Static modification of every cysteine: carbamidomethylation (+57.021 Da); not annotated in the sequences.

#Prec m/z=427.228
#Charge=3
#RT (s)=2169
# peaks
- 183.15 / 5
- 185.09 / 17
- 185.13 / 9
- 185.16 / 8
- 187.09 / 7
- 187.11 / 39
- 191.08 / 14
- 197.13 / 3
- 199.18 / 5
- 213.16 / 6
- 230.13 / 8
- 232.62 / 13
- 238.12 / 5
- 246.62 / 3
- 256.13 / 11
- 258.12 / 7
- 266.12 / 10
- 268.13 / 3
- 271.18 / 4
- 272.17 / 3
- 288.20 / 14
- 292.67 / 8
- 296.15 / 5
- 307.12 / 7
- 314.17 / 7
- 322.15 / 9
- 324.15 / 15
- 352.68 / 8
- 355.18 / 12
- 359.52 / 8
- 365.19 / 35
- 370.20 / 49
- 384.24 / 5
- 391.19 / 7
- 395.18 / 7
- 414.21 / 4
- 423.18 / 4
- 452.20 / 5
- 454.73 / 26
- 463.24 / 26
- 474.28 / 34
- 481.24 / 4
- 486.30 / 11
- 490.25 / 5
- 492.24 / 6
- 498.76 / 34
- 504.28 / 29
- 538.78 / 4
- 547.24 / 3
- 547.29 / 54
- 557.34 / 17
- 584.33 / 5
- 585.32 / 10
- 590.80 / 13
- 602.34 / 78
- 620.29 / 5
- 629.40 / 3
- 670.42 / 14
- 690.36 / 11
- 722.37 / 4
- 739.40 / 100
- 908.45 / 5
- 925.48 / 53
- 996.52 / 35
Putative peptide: VSPAWHQWLR, high, 99%
Mods: none
Molecular formula: C61H86N18O13
Calculated mass: 1278.6622 Da
Backbone bonds with an ion: 8 of 9
Organism: Chaetomium thermophilum
Neutral mass: 1278.662 Da
Order not shown by the fragments: L9-R10
Fragment annotation:
185.09: internal SP
187.11: b_2
230.13: internal AW-28
238.12: internal SPA-18
256.13: internal SPA
258.12: internal AW
266.12: internal HQ
271.18: y_2-17
288.20: y_2
296.15: internal WH-28
324.15: internal WH
355.18: internal PAW
365.19: y_8^3
370.20: y_5^2
395.18: b_7-17^2
452.20: internal WHQ
454.73: y_6-17^2
463.24: y_6^2
474.28: y_3
490.25: y_7-17^2
492.24: internal PAWH
498.76: y_7^2
538.78: y_8-17^2
547.29: y_8^2
584.33: y_4-18
585.32: y_4-17
590.80: y_9^2
602.34: y_4
620.29: internal PAWHQ
722.37: y_5-17
739.40: y_5
908.45: y_6-17
925.48: y_6
996.52: y_7

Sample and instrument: Sample: Thermochaetoides thermophila. Sample conditions: material: purified mitochondrial complex I. Enzymatic digestion was performed using trypsin. Spectra were recorded on Orbitrap Fusion Lumos using HCD fragmentation.